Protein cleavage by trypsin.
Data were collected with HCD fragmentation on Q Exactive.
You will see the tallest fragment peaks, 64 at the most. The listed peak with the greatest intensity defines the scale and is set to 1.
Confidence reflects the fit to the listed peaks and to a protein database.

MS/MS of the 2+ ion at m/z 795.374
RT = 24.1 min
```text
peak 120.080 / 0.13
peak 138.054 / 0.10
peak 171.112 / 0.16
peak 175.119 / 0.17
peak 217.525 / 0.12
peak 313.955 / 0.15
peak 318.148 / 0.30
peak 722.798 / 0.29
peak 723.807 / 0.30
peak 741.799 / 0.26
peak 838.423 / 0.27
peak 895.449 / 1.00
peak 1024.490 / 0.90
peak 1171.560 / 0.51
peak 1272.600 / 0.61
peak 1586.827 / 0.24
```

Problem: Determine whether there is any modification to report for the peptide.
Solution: Yes, modified as follows: oxidation on M3.

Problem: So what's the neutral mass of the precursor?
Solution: Using (m/z − 1.00728) × 2, the mass is 1588.733 Da.

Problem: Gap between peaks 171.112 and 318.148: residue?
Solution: The gap equals 147.036 and corresponds to methionine (M) with oxidation, which has a residue mass of 147.035.

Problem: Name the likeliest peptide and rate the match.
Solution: VAM(ox)TFEGGSQMFLR (almost certain, 99%)

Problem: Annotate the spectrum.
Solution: 120.08 imm. F | 171.11 b2 | 175.12 y1 | 318.15 b3 | 838.42 y7 | 895.45 y8 | 1024.49 y9 | 1171.56 y10 | 1272.60 y11

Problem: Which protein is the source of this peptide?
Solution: Eukaryotic aspartyl protease family protein (At3g51330, Q84WU7, Arabidopsis thaliana), residues 384 to 397 (not unique: other genes encoding it, 3).

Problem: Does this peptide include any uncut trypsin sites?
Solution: No missed sites.

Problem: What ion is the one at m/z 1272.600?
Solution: Assignment for m/z 1272.600: y11, i.e. the last 11 residues (TFEGGSQMFLR), charge 1+.

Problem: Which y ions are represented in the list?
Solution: y1, y7, y8, y9, y10 and y11.